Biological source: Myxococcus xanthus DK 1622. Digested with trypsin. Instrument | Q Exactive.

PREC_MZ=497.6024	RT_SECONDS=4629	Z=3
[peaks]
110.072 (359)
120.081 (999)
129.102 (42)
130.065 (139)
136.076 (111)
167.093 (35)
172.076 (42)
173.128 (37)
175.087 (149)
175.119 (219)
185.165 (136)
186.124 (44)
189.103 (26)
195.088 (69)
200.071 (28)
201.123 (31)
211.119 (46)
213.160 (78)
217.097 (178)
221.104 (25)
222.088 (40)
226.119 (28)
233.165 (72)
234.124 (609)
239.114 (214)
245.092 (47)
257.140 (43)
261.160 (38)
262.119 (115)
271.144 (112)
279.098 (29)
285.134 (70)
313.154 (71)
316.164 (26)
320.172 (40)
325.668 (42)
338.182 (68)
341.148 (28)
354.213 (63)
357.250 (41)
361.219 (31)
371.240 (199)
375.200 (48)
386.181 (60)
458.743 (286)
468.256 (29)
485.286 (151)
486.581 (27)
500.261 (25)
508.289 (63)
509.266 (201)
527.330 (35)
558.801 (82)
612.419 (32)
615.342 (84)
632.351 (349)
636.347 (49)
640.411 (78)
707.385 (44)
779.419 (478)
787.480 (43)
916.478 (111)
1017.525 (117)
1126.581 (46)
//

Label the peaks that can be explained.
175.119: y_1, 371.240: y_3, 186.124: y_3++, 485.286: y_4, 632.351: y_5, 779.419: y_6, 916.478: y_7, 458.743: y_7++, 1017.525: y_8, 509.266: y_8++, 558.801: y_9++, 615.342: y_10++, 262.119: b_2, 375.200: b_3, 354.213: y_3-NH3, 468.256: y_4-NH3, 500.261: y_8-H2O++, 245.092: b_2-NH3, 234.124: a_2, 173.128: int VT-CO, 185.165: int LV-CO, 201.123: int VT, 211.119: int TH-CO, 213.160: int LV, 221.104: int TH-H2O, 233.165: int FL-CO, 239.114: int TH, 257.140: int HF-CO, 261.160: int FL, 285.134: int HF, 320.172: int VTH-H2O, 338.182: int VTH, 386.181: int THF, 110.072: imm. H, 120.081: imm. F

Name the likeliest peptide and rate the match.
  NFLVTHFFNPVR: 99%

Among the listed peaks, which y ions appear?
y1, y3, y4, y5, y6, y7, y8, y9 and y10.

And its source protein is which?
3-hydroxyacyl-CoA dehydrogenase (MXAN_5136, Q1D233), residues 150 to 161.

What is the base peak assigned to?
m/z 120.081 = imm. F; the immonium ion of phenylalanine.

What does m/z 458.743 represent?
m/z 458.743 corresponds to y_7++, i.e. the last 7 residues (HFFNPVR), charge 2+.